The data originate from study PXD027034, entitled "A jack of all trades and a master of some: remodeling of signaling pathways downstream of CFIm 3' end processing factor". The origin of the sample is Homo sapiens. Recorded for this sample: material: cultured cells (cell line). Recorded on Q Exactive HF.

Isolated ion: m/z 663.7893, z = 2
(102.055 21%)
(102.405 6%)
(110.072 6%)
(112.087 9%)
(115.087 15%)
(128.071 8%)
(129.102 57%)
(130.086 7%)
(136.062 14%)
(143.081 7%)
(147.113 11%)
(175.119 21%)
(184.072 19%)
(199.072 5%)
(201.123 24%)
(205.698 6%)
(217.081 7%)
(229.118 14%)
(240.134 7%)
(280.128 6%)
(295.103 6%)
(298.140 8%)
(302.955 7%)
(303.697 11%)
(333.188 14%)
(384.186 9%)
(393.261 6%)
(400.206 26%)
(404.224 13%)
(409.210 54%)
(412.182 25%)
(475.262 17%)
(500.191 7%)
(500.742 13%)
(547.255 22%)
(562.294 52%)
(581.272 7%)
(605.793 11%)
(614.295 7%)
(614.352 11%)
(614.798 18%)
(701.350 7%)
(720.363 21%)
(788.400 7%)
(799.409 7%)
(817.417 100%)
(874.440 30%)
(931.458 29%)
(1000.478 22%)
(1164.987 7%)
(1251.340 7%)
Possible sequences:
- VES[Phospho]GGPGTSAASAR [confident, 99%]
Modified residues: phosphorylation on S3 | Molecular formula: C49H84N17O24P | Monoisotopic mass: 1325.5613 Da | Precursor error: +2.1 ppm | Intensity explained: 66% | Backbone bonds with an ion: 10 of 13 | Protein's organism: Homo sapiens | Precursor neutral mass: 1325.564 Da
Assignments: 102.055 -> imm(E); 112.087 -> imm(R-NH3); 115.087 -> int(AA-CO); 143.081 -> int(AA); 175.119 -> y1; 201.123 -> a2; 229.118 -> b2; 298.140 -> b3-H3PO4; 333.188 -> y3; 400.206 -> y9-H2O 2+; 404.224 -> y4; 409.210 -> y9 2+; 412.182 -> b5-H3PO4; 475.262 -> y5; 500.742 -> y12-H3PO4 2+; 562.294 -> y6; 614.798 -> parent-H3PO4 2+; 720.363 -> y8; 799.409 -> y9-H2O; 817.417 -> y9; 874.440 -> y10; 931.458 -> y11; 1000.478 -> y12-H3PO4